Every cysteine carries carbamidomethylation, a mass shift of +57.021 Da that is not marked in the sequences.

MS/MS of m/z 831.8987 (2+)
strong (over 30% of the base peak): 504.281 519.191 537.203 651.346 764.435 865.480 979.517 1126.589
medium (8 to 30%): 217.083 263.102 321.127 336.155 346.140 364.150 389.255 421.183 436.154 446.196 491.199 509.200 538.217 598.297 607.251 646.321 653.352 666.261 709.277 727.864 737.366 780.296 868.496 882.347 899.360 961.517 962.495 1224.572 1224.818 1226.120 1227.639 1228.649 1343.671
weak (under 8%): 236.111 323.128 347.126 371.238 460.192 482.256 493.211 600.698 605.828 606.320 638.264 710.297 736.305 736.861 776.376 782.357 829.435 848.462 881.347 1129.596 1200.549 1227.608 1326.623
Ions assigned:
389.255  y3
504.281  y4
651.346  y5
764.435  y6
865.480  y7
979.517  y8
1126.589  y9
1227.639  y10
321.127  b2
436.154  b3
537.203  b4
899.360  b7
371.238  y3-18
848.462  y7-17
961.517  y8-18
962.495  y8-17
736.861  y12-17^2
519.191  b4-18
666.261  b5-18
780.296  b6-18
881.347  b7-18
217.083  internal-DT
263.102  internal-FD
346.140  internal-FDT-18
364.150  internal-FDT
737.366  y12-17^2 M+1
Best candidate: (ac)-MFDTFNTLFDTLR (firm)
PTMs: acetylation on the N-terminus
Molecular formula: C76H111N17O23S
Calculated monoisotopic mass: 1661.7759 Da
Precursor mass error: +4.1 ppm
Explained intensity: 68%
Bond coverage: 9 of 12
Measured neutral mass: 1661.783 Da

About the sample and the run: The sample derives from Adineta vaga. Recorded for this sample: material: whole animal soluble protein extract. The protease here was trypsin. These spectra were measured on timsTOF Pro.